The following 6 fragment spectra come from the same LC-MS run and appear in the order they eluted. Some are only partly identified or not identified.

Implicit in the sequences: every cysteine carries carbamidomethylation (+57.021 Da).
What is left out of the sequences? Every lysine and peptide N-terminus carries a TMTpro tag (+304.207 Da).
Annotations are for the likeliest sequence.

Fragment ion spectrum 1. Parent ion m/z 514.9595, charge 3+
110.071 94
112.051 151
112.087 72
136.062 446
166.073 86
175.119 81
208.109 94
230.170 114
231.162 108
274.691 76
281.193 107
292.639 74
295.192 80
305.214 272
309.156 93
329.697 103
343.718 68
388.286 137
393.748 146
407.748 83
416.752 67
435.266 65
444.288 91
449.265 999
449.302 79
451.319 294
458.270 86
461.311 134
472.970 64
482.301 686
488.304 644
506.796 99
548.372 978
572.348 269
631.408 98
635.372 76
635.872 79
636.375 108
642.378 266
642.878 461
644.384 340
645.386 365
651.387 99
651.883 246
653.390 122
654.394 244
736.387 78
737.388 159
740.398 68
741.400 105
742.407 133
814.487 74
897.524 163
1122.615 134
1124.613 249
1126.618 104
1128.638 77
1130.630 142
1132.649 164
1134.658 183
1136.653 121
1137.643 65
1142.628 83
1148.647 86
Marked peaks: 451.319: y1 +K, 548.372: y2 +P, 274.691: y2^2, 461.311: b1 +R, 231.162: b1^2, 295.192: b2^2 +Q, 343.718: b3^2 +P, 814.487: b4 +Q, 407.748: b4^2, 631.408: y3-H3PO4, 572.348: b2-NH3, 897.524: b5-H3PO4, 449.265: b5-H3PO4^2, 482.301: precursor-H3PO4^3, 112.087: R-NH3 immonium, 305.214: whole tag
Peptide call: RQPQT(+79.97)PK (very high, 99%)
Error: -0.6 ppm | Precursor neutral mass: 1541.857 Da

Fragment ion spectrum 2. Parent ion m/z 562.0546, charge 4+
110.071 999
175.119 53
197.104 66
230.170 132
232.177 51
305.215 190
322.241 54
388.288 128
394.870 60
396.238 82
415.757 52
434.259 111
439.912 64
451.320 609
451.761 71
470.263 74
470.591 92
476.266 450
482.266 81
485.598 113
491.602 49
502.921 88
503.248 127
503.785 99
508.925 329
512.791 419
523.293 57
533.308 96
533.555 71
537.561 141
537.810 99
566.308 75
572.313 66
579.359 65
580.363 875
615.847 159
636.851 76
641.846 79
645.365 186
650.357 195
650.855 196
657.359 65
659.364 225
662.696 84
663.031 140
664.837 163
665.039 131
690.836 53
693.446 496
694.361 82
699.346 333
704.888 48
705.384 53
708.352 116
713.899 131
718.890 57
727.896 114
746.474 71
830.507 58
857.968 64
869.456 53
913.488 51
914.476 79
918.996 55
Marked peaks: 451.320: y1 +K, 580.363: y2 +E, 693.446: y3 +L, 830.507: y4 +H, 415.757: y4^2, 434.259: b1 +E, 664.837: b8^2, 708.352: b9^2 +S, 451.761: b5-H3PO4^2, 615.847: b8-H3PO4^2, 659.364: b9-H3PO4^2, 699.346: b9-H2O^2, 727.896: b10-H3PO4^2, 537.561: precursor-H3PO4^4, 110.071: H immonium, 305.215: whole tag, 537.810: precursor-H3PO4^4 iso1
Peptide call: ES(+79.97)RRSLTNSHLEK (low, 50%); alternatively ESRRS(+79.97)LTNSHLEK (low, 45%)
Precursor neutral mass: 2244.189 Da

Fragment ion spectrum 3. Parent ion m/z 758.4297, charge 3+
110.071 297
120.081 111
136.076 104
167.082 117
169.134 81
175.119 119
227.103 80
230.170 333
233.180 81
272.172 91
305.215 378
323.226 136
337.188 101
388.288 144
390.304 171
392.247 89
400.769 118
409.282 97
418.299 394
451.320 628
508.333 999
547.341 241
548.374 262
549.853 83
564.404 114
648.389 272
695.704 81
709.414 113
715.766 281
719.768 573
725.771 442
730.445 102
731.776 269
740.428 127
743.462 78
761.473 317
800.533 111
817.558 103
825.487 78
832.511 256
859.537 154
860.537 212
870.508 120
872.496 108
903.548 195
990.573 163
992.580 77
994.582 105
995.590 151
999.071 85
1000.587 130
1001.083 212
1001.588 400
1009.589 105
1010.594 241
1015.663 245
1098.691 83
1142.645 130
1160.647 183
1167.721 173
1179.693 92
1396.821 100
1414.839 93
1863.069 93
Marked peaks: 451.320: y1 +K, 817.558: y4 +PIR, 409.282: y4^2, 1015.663: y6 +PT, 508.333: y6^2, 418.299: b1 +I, 547.341: b2 +E, 648.389: b3 +T, 761.473: b4 +I, 832.511: b5 +A, 903.548: b6 +A, 990.573: b7 +S, 800.533: y4-NH3, 400.769: y4-NH3^2, 1098.691: y7-H3PO4, 549.853: y7-H3PO4^2, 1414.839: y11-H3PO4, 743.462: b4-H2O, 1160.647: b9-H3PO4, 390.304: a1, 725.771: precursor-H3PO4^3, 305.215: whole tag
Peptide call: IETIAASST(+79.97)PTPIRK (very high, 98%)
Error: -0.7 ppm | Precursor neutral mass: 2272.267 Da

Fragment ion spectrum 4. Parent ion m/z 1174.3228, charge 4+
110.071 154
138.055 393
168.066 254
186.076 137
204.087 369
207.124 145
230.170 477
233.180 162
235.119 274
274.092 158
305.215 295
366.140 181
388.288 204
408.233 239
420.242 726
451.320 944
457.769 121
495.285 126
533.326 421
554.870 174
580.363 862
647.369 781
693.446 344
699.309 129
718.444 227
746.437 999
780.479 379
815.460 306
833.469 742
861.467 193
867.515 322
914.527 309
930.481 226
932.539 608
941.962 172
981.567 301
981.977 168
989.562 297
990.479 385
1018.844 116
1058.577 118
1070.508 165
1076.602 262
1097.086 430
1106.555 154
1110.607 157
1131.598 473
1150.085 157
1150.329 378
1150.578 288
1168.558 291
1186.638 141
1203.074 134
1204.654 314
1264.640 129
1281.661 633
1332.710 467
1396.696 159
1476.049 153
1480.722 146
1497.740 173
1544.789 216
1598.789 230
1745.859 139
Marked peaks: 451.320: y1 +K, 580.363: y2 +E, 693.446: y3 +I, 780.479: y4 +S, 867.515: y5 +S, 1110.607: y7 +EN, 1281.661: y9 +GN, 420.242: b1 +D, 533.326: b2 +I, 647.369: b3 +N, 746.437: b4 +V, 833.469: b5 +S, 932.539: b6 +V, 989.562: b7 +G, 1204.654: b9 +SQ, 1332.710: b10 +Q, 1544.789: b12 +PD, 1097.086: b15^2 +TKD, 1264.640: y9-NH3, 815.460: b5-H2O, 914.527: b6-H2O, 1058.577: b8-H2O, 1186.638: b9-H2O, 1131.598: b16-H3PO4^2, 718.444: a4, 207.124: PH-CO internal, 235.119: PH internal, 861.467: PDTKD internal, 110.071: H immonium, 305.215: whole tag
Peptide call: DINVSVGSQQPDTKDS(+79.97)PVCPHFTTNGNENSSIEK (high, 90%); alternatively DINVSVGSQQPDTKDSPVCPHFT(+79.97)TNGNENSSIEK (very low, 5%)
Error: -3.6 ppm | Precursor neutral mass: 4693.262 Da

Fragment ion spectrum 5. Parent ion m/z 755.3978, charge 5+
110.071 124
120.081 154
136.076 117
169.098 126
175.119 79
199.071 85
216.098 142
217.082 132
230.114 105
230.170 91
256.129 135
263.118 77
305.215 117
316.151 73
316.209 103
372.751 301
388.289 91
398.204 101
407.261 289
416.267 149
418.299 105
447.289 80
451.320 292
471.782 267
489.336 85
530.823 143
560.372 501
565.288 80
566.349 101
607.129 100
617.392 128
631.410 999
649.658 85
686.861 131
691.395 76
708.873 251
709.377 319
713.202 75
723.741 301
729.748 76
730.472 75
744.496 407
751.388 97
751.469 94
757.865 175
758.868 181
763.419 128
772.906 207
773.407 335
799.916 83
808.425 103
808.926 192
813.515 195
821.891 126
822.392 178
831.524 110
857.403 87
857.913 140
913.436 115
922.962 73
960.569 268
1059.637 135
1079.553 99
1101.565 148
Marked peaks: 451.320: y1 +K, 566.349: y2 +D, 757.865: y10^2, 821.891: y12^2 +GA, 857.403: y13^2 +A, 418.299: b1 +L, 489.336: b2 +A, 560.372: b3 +A, 631.410: b4 +A, 744.496: b5 +I, 831.524: b6 +S, 960.569: b7 +E, 1059.637: b8 +V, 708.873: y10-H3PO4^2, 772.906: y12-H3PO4^2, 808.425: y13-H3PO4^2, 813.515: b6-H2O, 169.098: PA internal, 199.071: SE-H2O internal, 216.098: SQ internal, 217.082: SE internal, 230.114: QT internal, 256.129: PAS internal, 316.151: SEV internal, 398.204: QTPA internal, 305.215: whole tag, 709.377: y10-H3PO4^2 iso1, 773.407: y12-H3PO4^2 iso1, 808.926: y13-H3PO4^2 iso1, 822.392: y12^2 iso1, 857.913: y13^2 iso1
Peptide call: LAAAISEVVSQTPASTTQAGAPPRDTSQS(+79.97)DK (low, 60%); alternatively LAAAISEVVSQTPASTTQAGAPPRDTS(+79.97)QSDK (very low, 20%); alternatively LAAAISEVVSQTPASTTQAGAPPRDT(+79.97)SQSDK (very low, 10%)
Precursor neutral mass: 3771.953 Da

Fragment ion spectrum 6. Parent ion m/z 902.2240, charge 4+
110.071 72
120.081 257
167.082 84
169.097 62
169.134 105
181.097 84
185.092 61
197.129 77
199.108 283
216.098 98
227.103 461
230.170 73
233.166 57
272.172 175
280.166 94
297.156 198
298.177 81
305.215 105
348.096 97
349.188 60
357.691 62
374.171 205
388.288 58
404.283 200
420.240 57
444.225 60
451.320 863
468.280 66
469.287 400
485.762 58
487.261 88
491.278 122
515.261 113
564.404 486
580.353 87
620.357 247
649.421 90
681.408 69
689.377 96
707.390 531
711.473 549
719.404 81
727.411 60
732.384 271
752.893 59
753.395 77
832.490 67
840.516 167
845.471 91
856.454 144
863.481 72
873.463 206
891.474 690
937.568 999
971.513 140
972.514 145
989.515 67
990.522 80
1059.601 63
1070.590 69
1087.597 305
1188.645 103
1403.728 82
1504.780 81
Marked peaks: 451.320: y1 +K, 564.404: y2 +L, 711.473: y3 +F, 840.516: y4 +E, 937.568: y5 +P, 469.287: y5^2, 404.283: b1 +V, 620.357: b3 +SE, 707.390: b4 +S, 891.474: b6 +PS, 1087.597: b8 +PV, 1188.645: b9 +T, 1403.728: b11 +TN, 1504.780: b12 +T, 689.377: b4-H2O, 873.463: b6-H2O, 863.481: a6, 1059.601: a8, 167.082: SP-H2O internal, 169.097: PA internal, 169.134: PV-CO internal, 181.097: TP-H2O internal, 185.092: SP internal, 197.129: PV internal, 199.108: TP internal, 216.098: TN internal, 227.103: PE internal, 280.166: PVT-H2O internal, 297.156: PAQ internal, 298.177: PVT internal, 374.171: PEF internal, 444.225: PAQF internal, 515.261: PAQFA internal, 120.081: F immonium, 305.215: whole tag
Peptide call: VSESPSPVTTNTPAQFASVS(+79.97)PTVPEFLK (moderate, 65%); alternatively VSESPSPVTTNTPAQFAS(+79.97)VSPTVPEFLK (very low, 15%)
Precursor neutral mass: 3604.867 Da

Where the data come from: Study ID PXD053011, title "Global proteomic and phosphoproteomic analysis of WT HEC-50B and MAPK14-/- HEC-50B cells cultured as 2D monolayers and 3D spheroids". In terms of species, the sample is from Homo sapiens. Conditions of this sample: strain: HEC-50B; material: cells; time: 12 days culture; extract: phosphopeptides (Fe-NTA enrichment); mixed conditions: wild type and MAPK14 knockout, 2D monolayer and 3D spheroid; fraction: 4. Protease for the digest: trypsin. Precursors were fragmented using HCD; instrument: Orbitrap Exploris 480.